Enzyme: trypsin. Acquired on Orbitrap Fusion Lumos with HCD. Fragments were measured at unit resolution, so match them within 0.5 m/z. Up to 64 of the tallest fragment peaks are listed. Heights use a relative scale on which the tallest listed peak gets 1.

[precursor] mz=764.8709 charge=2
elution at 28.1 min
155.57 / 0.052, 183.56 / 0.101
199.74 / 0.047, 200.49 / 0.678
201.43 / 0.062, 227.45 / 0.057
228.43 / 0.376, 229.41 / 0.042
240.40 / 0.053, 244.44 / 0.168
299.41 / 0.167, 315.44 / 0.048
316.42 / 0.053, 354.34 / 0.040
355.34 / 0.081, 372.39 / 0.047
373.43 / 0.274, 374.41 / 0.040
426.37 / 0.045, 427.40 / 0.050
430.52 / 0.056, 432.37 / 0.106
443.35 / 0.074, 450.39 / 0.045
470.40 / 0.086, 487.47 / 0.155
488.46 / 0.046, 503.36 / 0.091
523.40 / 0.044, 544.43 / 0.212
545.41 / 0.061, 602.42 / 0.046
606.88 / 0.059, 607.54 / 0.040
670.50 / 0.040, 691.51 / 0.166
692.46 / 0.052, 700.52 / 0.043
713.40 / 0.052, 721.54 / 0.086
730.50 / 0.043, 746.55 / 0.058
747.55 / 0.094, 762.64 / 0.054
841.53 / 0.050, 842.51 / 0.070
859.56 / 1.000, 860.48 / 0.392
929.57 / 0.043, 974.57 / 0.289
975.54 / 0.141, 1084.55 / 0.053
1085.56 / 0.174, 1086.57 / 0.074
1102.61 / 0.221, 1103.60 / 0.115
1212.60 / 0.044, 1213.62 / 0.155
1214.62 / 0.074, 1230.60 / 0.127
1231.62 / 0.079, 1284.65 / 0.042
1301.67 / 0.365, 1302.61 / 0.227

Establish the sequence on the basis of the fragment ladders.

Converting the precursor at m/z 764.8709 (2+) to neutral mass gives 1527.727 Da.

Take water plus a proton (19.018) as the start and read the y series from the C-terminus:
y ion 373.43: +354.41 = an open gap
y ion 487.47: +114.04 = N
y ion 544.43: +56.96 = G
y ion 691.51: +147.08 = F
y ion 762.64: +71.13 = A
y ion 859.56: +96.92 = P
y ion 974.57: +115.01 = D
y ion 1102.61: +128.04 = K/Q
y ion 1230.60: +127.99 = K/Q
y ion 1301.67: +71.07 = A
The gap from the last y ion to the whole peptide (MH+) is 227.06, which corresponds to a gap that could be A + R, or K/Q + V, or L/I + N

b ladder (N-terminus first), start = proton (1.007):
b2 228.43: +227.42 = a gap that could be A + R, or K/Q + V, or L/I + N
b3 299.41: +70.98 = A
b4 427.40: +127.99 = K/Q
b6 670.50: +243.10 = a gap that could be D + K/Q, or E + N, or G + W, or R + S

So far the sequence reads {227.42}A(K/Q)(K/Q)DPAFGN{354.41}, with masses in place of the unread parts.

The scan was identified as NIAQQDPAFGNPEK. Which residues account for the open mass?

227.42 Da is NI, whose residues add up to 227.127.
354.41 Da is PEK, whose residues add up to 354.190.
The whole peptide comes to 1527.732 Da, against 1527.727 measured.

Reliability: very strong, 99%
Fragment ions: y8 = 859.56 | a2 = 200.49 | y8 M+1 = 860.48 | b2 = 228.43 | y12 = 1301.67 | y9 = 974.57 | y3 = 373.43 | y12 M+1 = 1302.61 | y10 = 1102.61 | y5 = 544.43 | y10-NH3 = 1085.56 | b3 = 299.41 | y6 = 691.51 | y4 = 487.47 | y11-NH3 = 1213.62 | y9 M+1 = 975.54 | y11 = 1230.60 | y10 M+1 = 1103.60 | y4-NH3 = 470.40 | y3-H2O = 355.34 | y11 M+1 = 1231.62 | y11-NH3 M+1 = 1214.62 | y10-NH3 M+1 = 1086.57 | y8-NH3 = 842.51 | y5 M+1 = 545.41 | y8^2+ = 430.52 | y7 = 762.64 | y10-H2O = 1084.55 | y6 M+1 = 692.46 | y8-H2O = 841.53 | b4 = 427.40 | y4 M+1 = 488.46 | y11-H2O = 1212.60 | y12-NH3 = 1284.65 | b6 = 670.50 | y3 M+1 = 374.41